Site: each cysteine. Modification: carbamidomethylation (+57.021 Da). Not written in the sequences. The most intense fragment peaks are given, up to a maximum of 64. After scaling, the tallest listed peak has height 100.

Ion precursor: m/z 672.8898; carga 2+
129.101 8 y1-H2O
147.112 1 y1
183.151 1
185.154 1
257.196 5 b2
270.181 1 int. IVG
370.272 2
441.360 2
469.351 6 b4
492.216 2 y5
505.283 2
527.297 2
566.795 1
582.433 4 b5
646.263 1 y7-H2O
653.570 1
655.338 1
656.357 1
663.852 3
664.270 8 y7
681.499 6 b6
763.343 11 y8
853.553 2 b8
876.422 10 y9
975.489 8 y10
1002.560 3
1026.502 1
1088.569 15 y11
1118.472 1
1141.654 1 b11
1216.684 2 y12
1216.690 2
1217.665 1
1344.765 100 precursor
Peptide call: KKLVIVGDGACGK, probability 0.99
Molecular formula: C58H105N17O17S | Precursor error: +4.1 ppm | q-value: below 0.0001 | Order taken from the database: G7-D8, G9-C11

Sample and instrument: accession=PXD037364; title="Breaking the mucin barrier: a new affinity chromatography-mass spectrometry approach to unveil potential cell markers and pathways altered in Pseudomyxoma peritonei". Organisms in this study: Homo sapiens and Trypanosoma cruzi cruzi. Enzyme: trypsin. Acquired on TripleTOF 6600.